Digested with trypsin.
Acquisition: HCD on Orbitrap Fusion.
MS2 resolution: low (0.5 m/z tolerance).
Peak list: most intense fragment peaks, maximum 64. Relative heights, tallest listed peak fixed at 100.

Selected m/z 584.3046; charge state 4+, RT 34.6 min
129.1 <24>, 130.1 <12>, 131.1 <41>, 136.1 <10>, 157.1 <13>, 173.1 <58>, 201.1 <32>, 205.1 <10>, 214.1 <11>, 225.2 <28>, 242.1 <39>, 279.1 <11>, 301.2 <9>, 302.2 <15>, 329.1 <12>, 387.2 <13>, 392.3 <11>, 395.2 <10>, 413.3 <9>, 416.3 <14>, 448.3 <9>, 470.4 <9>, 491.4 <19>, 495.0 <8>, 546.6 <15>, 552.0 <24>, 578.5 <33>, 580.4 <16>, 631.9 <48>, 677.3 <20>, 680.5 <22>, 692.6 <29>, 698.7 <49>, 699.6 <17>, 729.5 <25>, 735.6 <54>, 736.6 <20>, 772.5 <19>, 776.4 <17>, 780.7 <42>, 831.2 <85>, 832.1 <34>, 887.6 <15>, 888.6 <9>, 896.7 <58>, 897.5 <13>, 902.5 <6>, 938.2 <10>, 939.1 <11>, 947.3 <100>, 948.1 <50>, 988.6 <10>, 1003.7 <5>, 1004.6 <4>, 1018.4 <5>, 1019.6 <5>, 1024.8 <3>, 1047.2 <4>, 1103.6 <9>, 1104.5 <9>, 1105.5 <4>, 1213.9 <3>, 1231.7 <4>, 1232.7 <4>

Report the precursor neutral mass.
Taking the proton mass 1.00728 off the m/z and then multiplying by 4 gives 2333.189 Da.

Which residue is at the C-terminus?
Lysine [K].

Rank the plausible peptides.
LQSLTMTAEQKDSELNELRK, secure

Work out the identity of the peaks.
129.1 y1-H2O | 214.1 a2 | 225.2 b2-NH3 | 242.1 b2 | 301.2 a3 | 329.1 b3 | 416.3 y3 | 495.0 y8++ | 631.9 y16+++ | 680.5 y11++ | 698.7 y18+++ | 772.5 y6 | 780.7 y13++ | 831.2 y14++ | 896.7 y15++ | 938.2 y16-H2O++ | 947.3 y16++ | 988.6 y8 | 1003.7 y17++ | 1047.2 y18++ | 1103.6 y9 or b10

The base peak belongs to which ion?
Ion y16++ is the peak at m/z 947.3: the last 16 residues (TMTAEQKDSELNELRK), charge 2+.

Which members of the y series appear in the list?
y3, y6, y8, y11, y13, y14, y15, y16, y17 and y18.

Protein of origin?
Neuron navigator 2 (Nav2, V9GXT3), residues 1618 to 1637.